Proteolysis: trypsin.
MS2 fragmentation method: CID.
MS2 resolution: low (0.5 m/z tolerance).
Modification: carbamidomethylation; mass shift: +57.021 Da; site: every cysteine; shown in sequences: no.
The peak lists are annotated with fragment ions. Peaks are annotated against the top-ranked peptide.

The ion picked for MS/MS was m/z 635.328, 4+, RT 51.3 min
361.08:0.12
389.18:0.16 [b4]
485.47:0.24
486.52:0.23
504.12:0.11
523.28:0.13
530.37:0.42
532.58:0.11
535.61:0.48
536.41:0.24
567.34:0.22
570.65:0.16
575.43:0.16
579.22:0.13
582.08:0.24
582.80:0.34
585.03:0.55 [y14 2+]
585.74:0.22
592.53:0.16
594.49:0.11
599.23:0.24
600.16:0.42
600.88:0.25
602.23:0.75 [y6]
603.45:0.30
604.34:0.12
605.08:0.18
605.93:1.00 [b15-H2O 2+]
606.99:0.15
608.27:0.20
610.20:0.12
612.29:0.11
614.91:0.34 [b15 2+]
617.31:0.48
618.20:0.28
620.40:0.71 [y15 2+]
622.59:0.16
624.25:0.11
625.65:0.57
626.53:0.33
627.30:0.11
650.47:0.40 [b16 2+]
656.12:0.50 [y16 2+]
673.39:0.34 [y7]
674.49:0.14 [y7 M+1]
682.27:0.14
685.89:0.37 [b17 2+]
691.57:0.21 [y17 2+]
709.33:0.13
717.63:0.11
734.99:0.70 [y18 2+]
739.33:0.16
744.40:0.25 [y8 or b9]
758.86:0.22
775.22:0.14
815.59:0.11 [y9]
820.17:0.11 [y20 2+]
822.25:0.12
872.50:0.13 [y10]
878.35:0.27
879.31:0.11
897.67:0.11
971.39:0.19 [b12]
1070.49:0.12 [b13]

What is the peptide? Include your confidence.
  FAAVPSGGGGVAVSAAAPAAGGAAAPAAESK - almost certain, 99%

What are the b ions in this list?
b4, b12, b13, b15, b16 and b17.

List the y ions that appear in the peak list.
y6, y7, y9, y10, y14, y15, y16, y17, y18 and y20.